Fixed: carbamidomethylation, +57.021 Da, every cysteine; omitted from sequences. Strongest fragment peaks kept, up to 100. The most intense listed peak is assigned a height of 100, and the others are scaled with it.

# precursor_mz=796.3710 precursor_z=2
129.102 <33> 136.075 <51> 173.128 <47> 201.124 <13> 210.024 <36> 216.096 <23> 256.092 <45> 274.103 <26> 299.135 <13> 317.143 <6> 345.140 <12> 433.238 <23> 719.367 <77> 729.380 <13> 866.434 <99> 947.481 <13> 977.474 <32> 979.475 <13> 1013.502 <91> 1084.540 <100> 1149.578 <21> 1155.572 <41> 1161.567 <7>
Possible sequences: {"GTDYAAFFGTQSAQK": 0.99}
Modified residues: none | Monoisotopic mass: 1590.7314 Da | Mass error: -2.5 ppm | Measured neutral mass: 1590.727 Da | Residues whose order the peaks leave open: G1-D3, G9-Q11, S12-K15
Marked peaks: 433.238 -> y4 | 719.367 -> y7 +GTQ | 866.434 -> y8 +F | 1013.502 -> y9 +F | 1084.540 -> y10 +A | 1155.572 -> y11 +A | 274.103 -> b3 +GTD | 129.102 -> y1-H2O | 256.092 -> b3-H2O | 216.096 -> internal QS | 299.135 -> internal TQS-H2O | 317.143 -> internal TQS | 136.075 -> Y immonium

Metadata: Derived from Pseudomonas putida KT2440. Experimental condition: strain: PaW85 (KT2440 isogenic); material: whole cells; genotype: rluA deletion; medium: M9 glucose + casamino acids; time: mid-log phase. The protease used was trypsin. Instrument of acquisition: LTQ Orbitrap XL.